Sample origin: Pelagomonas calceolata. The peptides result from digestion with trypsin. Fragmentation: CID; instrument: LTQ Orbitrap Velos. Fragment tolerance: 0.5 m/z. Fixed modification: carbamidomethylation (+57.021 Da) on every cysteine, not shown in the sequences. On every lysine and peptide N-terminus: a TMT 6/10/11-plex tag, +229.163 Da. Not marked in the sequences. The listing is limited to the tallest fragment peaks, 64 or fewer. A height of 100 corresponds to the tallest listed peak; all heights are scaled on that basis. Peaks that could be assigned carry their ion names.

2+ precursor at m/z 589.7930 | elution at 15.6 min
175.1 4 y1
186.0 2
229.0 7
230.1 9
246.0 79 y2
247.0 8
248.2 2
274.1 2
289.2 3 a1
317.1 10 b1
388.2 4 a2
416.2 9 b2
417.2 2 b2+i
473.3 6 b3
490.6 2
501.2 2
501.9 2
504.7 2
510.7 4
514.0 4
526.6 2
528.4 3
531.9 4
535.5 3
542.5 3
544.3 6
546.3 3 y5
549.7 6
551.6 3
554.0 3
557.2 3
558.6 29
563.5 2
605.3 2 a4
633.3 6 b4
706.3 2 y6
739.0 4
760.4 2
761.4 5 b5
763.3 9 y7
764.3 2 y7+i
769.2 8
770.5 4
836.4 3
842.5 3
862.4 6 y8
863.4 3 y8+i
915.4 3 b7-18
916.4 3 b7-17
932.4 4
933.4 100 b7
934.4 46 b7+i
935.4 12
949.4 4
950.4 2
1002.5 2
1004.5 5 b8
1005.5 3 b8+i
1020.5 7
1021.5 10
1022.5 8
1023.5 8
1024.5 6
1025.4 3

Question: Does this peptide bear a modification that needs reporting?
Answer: Modifications to report: none.

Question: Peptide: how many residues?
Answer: Residue count: 9.

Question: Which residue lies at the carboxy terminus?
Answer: Arginine [R].

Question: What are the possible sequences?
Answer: SVGCQGDAR, secure